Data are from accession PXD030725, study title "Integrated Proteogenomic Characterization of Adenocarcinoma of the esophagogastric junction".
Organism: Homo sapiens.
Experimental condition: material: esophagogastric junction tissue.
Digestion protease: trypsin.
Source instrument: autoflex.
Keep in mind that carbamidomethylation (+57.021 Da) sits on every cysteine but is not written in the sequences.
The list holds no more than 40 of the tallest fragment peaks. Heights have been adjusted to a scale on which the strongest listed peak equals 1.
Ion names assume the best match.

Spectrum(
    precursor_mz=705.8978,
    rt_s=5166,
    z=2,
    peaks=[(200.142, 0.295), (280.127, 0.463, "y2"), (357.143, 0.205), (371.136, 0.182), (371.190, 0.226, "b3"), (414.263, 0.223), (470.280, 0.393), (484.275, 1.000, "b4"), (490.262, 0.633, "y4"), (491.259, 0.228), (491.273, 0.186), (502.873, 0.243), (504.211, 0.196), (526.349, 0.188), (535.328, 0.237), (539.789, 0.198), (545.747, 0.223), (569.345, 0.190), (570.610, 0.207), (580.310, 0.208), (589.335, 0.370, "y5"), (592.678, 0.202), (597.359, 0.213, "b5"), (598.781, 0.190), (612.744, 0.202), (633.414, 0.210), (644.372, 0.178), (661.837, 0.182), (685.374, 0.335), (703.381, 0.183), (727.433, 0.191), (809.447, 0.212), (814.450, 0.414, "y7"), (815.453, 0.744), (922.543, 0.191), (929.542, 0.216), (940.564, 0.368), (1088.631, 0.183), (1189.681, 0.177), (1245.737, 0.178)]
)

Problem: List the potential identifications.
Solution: EQLIIPQVPLFN (prob. 99%)

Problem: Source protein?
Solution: Ubiquitin carboxyl-terminal hydrolase 39 (USP39, Q53GS9), residues 406 to 417.